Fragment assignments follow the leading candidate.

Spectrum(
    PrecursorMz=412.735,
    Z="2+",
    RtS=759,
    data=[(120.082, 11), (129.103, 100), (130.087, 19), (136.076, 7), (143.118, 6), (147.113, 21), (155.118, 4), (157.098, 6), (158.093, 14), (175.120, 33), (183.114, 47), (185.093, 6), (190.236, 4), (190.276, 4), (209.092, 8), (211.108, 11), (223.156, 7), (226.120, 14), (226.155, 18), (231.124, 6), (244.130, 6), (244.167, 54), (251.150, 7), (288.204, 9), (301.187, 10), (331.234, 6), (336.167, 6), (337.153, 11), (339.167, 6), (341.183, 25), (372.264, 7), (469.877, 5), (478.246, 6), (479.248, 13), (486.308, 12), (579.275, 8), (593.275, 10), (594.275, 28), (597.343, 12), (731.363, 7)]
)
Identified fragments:
mz,ion
129.103,y1-H2O
130.087,y1-NH3
147.113,y1
183.114,a2
211.108,b2
226.155,y2-H2O
244.167,y2
339.167,b3
372.264,y3
486.308,y4
597.343,y5-NH3
Ranked matches:
1) [Gln->pyro-Glu]-QVQNKPK | confident
Formula: C36H61N11O11; Cleavages seen: 5 of 6; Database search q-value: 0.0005; Protein: Cell division cycle protein 27 homolog (CDC27, P30260); Position in protein: 257-263; Order taken from the database: Q1-V2

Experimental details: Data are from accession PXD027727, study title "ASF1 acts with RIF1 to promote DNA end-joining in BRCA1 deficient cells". Sample organism: Homo sapiens. Sample details: strain: HEK293T; material: cells; genotype: SFB tag knock-in at endogenous RIF1 N-terminus; treatment: bait: SFB-RIF1; extract: chromatin fraction, tandem affinity purification. The protease here was trypsin. The mass spectrometer used was Q Exactive HF, with HCD as the fragmentation method.